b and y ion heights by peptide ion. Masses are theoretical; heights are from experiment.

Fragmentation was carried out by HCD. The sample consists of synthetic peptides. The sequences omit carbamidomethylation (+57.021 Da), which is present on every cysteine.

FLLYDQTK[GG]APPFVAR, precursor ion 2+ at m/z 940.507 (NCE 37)
	175.119		13 y1
	246.156		8 y2
	261.160		57 b2
	345.224		4 y3
	374.244		9 b3
	492.293		4 y4
	589.346		12 y5
	652.334		2 b5
	686.398		100 y6
	757.436		45 y7
	999.573		24 y8
	1100.621		23 y9
	1194.615		1 b9
	1228.680		19 y10
	1343.707		23 y11
	1506.770		12 y12
	1619.854		4 y13

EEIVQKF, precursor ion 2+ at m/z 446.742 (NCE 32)
	166.086		66 y1
	259.092		33 b2
	261.158		3 y4^2
	294.181		100 y2
	317.700		3 y5^2
	372.177		7 b3
	382.221		7 y6^2
	422.240		26 y3
	521.308		42 y4
	634.392		16 y5
	727.398		6 b6

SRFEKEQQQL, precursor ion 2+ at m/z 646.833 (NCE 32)
	132.102		7 y1
	244.140		23 b2
	260.160		28 y2
	388.219		6 y3
	389.198		7 b6^2
	391.209		13 b3
	453.227		18 b7^2
	517.257		55 b8^2
	520.251		100 b4
	581.286		44 b9^2
	648.346		52 b5
	773.415		6 y6
	777.389		55 b6
	905.448		70 b7
	1033.506		63 b8

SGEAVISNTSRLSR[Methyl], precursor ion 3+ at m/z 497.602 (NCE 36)
	145.061		27 b2
	189.135		23 y1
	274.103		21 b3
	276.167		3 y2
	345.140		18 b4
	389.251		4 y3
	424.241		8 y7^2
	467.757		51 y8^2
	524.299		100 y9^2
	573.833		65 y10^2
	609.352		85 y11^2
	673.873		18 y12^2
	702.384		15 y13^2

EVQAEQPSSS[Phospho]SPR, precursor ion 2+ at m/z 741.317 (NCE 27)
	175.119		6 y1
	229.118		6 b2
	272.172		18 y2
	357.177		18 b3
	428.214		12 b4
	526.202		5 y4
	557.257		20 b5
	627.262		16 y11^2
	685.315		14 b6
	797.319		100 y7
	1054.420		15 y9
	1125.457		22 y10

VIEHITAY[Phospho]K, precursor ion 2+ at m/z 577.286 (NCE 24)
	147.113		10 y1
	213.160		36 b2
	342.202		11 b3
	390.142		9 y2
	406.689		41 y6^2
	461.180		12 y3
	471.210		100 y7^2
	479.261		27 b4
	527.752		48 y8^2
	562.227		60 y4
	592.345		29 b5
	675.311		40 y5
	693.393		7 b6
	764.430		3 b7
	812.370		51 y6
	941.413		58 y7
	1007.460		14 b8
	1054.497		4 y8

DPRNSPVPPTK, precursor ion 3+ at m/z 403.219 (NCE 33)
	147.113		9 y1
	213.087		3 b2
	221.637		16 y4^2
	242.119		2 b4^2
	248.160		10 y2
	285.635		19 b5^2
	334.162		18 b6^2
	345.213		34 y3
	442.266		100 y4
	483.231		5 b4
	541.334		2 y5
	570.263		34 b5
	638.387		1 y6
	766.384		1 b7

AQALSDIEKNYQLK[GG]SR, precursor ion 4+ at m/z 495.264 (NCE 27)
	136.074		9 Y immonium
	175.119		3 y1
	200.103		38 b2
	252.648		2 y3^2
	262.151		19 y2
	271.140		13 b3
	309.190		5 y4^2
	384.224		3 b4
	454.751		3 y6^2
	464.925		3 y10^3
	503.267		1 y11^3
	504.289		36 y3
	532.278		8 y12^3
	535.777		2 b10^2
	569.972		6 y13^3
	575.820		12 y8^2
	586.283		6 b6
	593.651		6 y14^3
	617.373		38 y4
	640.341		27 y9^2
	681.338		1 b12^2
	696.883		17 y10^2
	699.367		1 b7
	745.432		8 y5
	754.397		25 y11^2
	797.913		100 y12^2
	854.455		5 y13^2
	908.495		4 y6
	1022.538		6 y7
	1070.548		2 b10
	1150.633		1 y8